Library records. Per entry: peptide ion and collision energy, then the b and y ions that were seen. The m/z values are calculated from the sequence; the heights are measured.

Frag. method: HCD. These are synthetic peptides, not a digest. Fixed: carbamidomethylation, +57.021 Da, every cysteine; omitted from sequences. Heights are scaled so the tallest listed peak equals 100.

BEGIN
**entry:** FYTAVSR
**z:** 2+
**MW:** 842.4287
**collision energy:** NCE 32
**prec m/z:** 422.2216
m/e | RelativeIntensity | ion
----- | ----- | -----
175.119 | 79 | y1
262.151 | 13 | y2
311.139 | 7 | b2
361.219 | 12 | y3
432.257 | 23 | y4
533.304 | 100 | y5
696.367 | 22 | y6
END

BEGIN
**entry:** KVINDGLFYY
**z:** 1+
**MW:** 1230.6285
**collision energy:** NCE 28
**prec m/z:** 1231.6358
m/e | RelativeIntensity | ion
----- | ----- | -----
182.081 | 3 | y1
341.255 | 8 | b3
345.145 | 5 | y2
455.298 | 7 | b4
492.213 | 5 | y3
570.325 | 63 | b5
627.346 | 13 | b6
740.430 | 73 | b7
887.499 | 100 | b8
891.388 | 9 | y7
1004.472 | 14 | y8
1050.562 | 96 | b9
END

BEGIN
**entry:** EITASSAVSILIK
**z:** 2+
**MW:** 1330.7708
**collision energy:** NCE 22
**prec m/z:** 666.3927
m/e | RelativeIntensity | ion
----- | ----- | -----
147.113 | 26 | y1
243.134 | 37 | b2
260.197 | 8 | y2
344.182 | 9 | b3
373.281 | 7 | y3
415.219 | 6 | b4
486.365 | 6 | y4
502.251 | 6 | b5
545.329 | 29 | y11 2+
573.397 | 23 | y5
672.465 | 28 | y6
743.503 | 31 | y7
830.535 | 64 | y8
917.567 | 100 | y9
988.604 | 42 | y10
1089.651 | 90 | y11
END

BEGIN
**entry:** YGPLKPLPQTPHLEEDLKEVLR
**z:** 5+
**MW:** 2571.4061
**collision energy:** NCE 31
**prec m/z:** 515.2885
m/e | RelativeIntensity | ion
----- | ----- | -----
175.119 | 12 | y1
221.092 | 26 | b2
288.203 | 9 | y2
318.145 | 7 | b3
322.708 | 21 | y5 2+
379.250 | 79 | y6 2+
385.234 | 3 | b7 2+
387.271 | 23 | y3
436.764 | 3 | y7 2+
460.921 | 7 | y11 3+
493.272 | 18 | y12 3+
501.285 | 7 | y8 2+
516.314 | 98 | y4
526.954 | 7 | y13 3+
559.324 | 5 | b5
565.806 | 6 | y9 2+
601.992 | 100 | y15 3+
622.348 | 16 | y10 2+
639.686 | 3 | y16 3+
644.409 | 23 | y5
656.377 | 3 | b6
672.037 | 13 | y17 3+
690.878 | 32 | y11 2+
714.735 | 9 | y18 3+
739.404 | 62 | y12 2+
757.493 | 9 | y6
769.461 | 9 | b7
789.928 | 22 | y13 2+
853.957 | 7 | y14 2+
872.520 | 5 | y7
902.484 | 61 | y15 2+
908.467 | 4 | b16 2+
959.026 | 6 | y16 2+
1001.563 | 6 | y8
1007.552 | 4 | y17 2+
1130.605 | 10 | y9
1243.689 | 7 | y10
1477.801 | 5 | y12
END

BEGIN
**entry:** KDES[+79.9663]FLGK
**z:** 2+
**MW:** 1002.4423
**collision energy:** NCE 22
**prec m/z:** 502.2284
m/e | RelativeIntensity | ion
----- | ----- | -----
147.113 | 57 | y1
204.134 | 87 | y2
244.129 | 22 | b2
317.218 | 22 | y3
373.172 | 10 | b3
464.287 | 35 | y4
631.285 | 21 | y5
760.328 | 16 | y6
800.323 | 37 | b6
857.344 | 28 | b7
875.355 | 100 | y7
END

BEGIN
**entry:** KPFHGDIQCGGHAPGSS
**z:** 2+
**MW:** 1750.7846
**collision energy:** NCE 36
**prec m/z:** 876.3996
m/e | RelativeIntensity | ion
----- | ----- | -----
106.050 | 1 | y1
193.082 | 7 | y2
226.155 | 7 | b2
250.103 | 3 | y3
347.156 | 100 | y4
373.223 | 11 | b3
418.193 | 22 | y5
510.282 | 14 | b4
555.252 | 5 | y6
599.277 | 6 | b11 2+
612.274 | 2 | y7
667.807 | 54 | b12 2+
682.331 | 10 | b6
690.292 | 6 | y14 2+
703.325 | 38 | b13 2+
780.362 | 3 | b15 2+
795.415 | 9 | b7
812.352 | 5 | y16 2+
823.878 | 6 | b16 2+
923.473 | 5 | b8
1070.468 | 3 | y11
1140.526 | 3 | b10
1197.547 | 20 | b11
1242.517 | 4 | y13
1334.606 | 9 | b12
1379.576 | 4 | y14
1405.643 | 13 | b13
END

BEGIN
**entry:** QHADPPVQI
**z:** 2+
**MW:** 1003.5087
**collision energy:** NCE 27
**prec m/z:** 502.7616
m/e | RelativeIntensity | ion
----- | ----- | -----
132.102 | 19 | y1
260.160 | 37 | y2
266.125 | 5 | b2
275.124 | 17 | b5 2+
323.651 | 100 | b6 2+
337.162 | 5 | b3
373.185 | 13 | b7 2+
437.214 | 12 | b8 2+
452.189 | 29 | b4
456.282 | 1 | y4
549.242 | 81 | b5
553.334 | 9 | y5
646.294 | 3 | b6
745.363 | 100 | b7
873.421 | 22 | b8
END

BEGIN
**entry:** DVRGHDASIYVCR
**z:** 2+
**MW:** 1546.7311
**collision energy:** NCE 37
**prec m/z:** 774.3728
m/e | RelativeIntensity | ion
----- | ----- | -----
175.119 | 35 | y1
215.103 | 6 | b2
371.204 | 11 | b3
419.694 | 14 | b8 2+
476.236 | 9 | b9 2+
560.764 | 6 | y9 2+
565.284 | 17 | b5
667.325 | 6 | y11 2+
680.311 | 28 | b6
710.365 | 6 | y5
716.859 | 100 | y12 2+
797.397 | 6 | y6
838.380 | 6 | b8
868.435 | 55 | y7
951.464 | 7 | b9
983.461 | 21 | y8
1114.528 | 9 | b10
1120.520 | 6 | y9
1177.542 | 17 | y10
END